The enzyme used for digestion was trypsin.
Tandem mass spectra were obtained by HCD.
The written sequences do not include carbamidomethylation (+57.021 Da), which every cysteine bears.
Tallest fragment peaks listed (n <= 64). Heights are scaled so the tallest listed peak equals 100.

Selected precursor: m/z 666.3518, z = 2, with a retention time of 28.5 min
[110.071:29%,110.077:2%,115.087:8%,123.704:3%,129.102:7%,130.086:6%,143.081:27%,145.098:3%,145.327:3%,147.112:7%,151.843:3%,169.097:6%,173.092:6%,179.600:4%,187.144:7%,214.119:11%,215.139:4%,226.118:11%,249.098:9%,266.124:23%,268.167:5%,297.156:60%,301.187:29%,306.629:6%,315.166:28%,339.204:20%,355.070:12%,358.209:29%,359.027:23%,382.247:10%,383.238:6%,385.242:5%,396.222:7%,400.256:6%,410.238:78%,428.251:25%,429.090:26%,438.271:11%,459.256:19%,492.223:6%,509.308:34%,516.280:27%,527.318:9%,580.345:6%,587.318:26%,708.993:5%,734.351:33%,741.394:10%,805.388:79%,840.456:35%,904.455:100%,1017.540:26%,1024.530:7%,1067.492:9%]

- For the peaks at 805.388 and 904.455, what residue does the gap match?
  A residue mass of 99.068, that of valine (V), matches the observed gap of 99.067.

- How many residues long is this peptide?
  It has 15 residues.

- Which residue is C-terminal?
  That is lysine (K).

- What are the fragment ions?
  147.112 (y1), 301.187 (y3), 358.209 (y4), 459.256 (y5), 516.280 (y6), 587.318 (y7), 734.351 (y8), 805.388 (y9), 904.455 (y10), 1017.540 (y11), 143.081 (b2), 214.119 (b3), 315.166 (b4), 428.251 (b5), 527.318 (b6), 129.102 (y1-H2O), 130.086 (y1-NH3), 741.394 (y9-CH4SO), 840.456 (y10-CH4SO), 297.156 (b4-H2O), 410.238 (b5-H2O), 509.308 (b6-H2O), 580.345 (b7-H2O), 115.087 (a2), 400.256 (a5), 145.098 (AT-CO internal), 173.092 (AT internal), 187.144 (TI-CO internal), 215.139 (TI internal), 385.242 (ATIV internal)

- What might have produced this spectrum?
  AAATIVAM(ox)AGTGPGK [99%]

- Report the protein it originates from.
  Volume-regulated anion channel subunit LRRC8E (LRRC8E, Q6NSJ5), residues 183 to 197.

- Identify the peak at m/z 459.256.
  Ion y5 is the peak at m/z 459.256: the last 5 residues (TGPGK), charge 1+.

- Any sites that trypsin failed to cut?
  Missed cleavages: none.

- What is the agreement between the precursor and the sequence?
  The expected m/z is 666.3530, making the error -1.8 ppm.